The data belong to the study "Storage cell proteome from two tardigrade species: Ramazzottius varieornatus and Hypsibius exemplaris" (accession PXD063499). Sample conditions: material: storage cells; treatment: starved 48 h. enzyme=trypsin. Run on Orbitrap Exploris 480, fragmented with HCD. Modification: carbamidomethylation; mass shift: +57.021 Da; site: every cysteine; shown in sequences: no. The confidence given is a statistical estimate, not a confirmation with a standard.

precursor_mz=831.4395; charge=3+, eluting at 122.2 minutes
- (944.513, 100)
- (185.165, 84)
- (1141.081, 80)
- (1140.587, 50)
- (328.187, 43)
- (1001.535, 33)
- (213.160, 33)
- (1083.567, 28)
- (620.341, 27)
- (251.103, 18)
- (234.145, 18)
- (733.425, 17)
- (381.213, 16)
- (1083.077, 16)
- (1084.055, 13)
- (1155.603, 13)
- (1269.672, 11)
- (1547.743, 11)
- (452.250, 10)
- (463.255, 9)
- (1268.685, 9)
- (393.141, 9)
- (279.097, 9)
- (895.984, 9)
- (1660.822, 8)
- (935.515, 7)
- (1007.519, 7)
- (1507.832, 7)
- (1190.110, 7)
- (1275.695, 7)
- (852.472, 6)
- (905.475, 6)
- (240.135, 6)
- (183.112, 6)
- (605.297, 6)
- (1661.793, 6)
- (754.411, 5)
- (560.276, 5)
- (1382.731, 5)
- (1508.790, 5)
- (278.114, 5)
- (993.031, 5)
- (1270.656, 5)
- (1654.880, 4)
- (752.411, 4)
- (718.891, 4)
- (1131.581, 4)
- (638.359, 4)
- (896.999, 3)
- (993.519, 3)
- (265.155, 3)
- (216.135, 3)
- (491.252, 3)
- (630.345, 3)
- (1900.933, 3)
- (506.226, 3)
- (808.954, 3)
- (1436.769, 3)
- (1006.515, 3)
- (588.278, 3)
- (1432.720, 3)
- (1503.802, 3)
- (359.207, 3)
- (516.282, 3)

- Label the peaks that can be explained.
  185.165 -> a2 | 213.160 -> b2 | 216.135 -> y2-H2O | 234.145 -> y2 | 240.135 -> int(PAA) | 251.103 -> int(DY-CO) | 278.114 -> int(YN) | 279.097 -> int(DY) | 328.187 -> b3 | 381.213 -> y3 | 393.141 -> int(DYN) | 452.250 -> y4 | 463.255 -> a4 | 491.252 -> b4 | 605.297 -> b5 | 620.341 -> y6 | 638.359 -> y12++ | 733.425 -> y7 | 752.411 -> y14++ | 808.954 -> y15++ | 852.472 -> y16++ | 895.984 -> y17++ | 905.475 -> y9 | 935.515 -> y18-H2O++ | 944.513 -> y18++ | 993.031 -> y19-NH3++ | 1001.535 -> y19++ | 1006.515 -> y10 | 1083.077 -> y20++ | 1131.581 -> y21-H2O++ | 1140.587 -> y21++ | 1141.081 -> y21++ isotope | 1190.110 -> y22++ | 1275.695 -> y12 | 1503.802 -> y14

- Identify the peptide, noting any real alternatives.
  LVDYNPSSLLDRLTGDLPAAFSK (prob. 0.99)

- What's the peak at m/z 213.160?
  That peak, m/z 213.160, is b2: the first 2 residues (LV), charge 1+.

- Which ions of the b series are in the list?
  b2, b3, b4 and b5.

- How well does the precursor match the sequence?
  With a calculated m/z of 831.4392, the error comes to +0.3 ppm.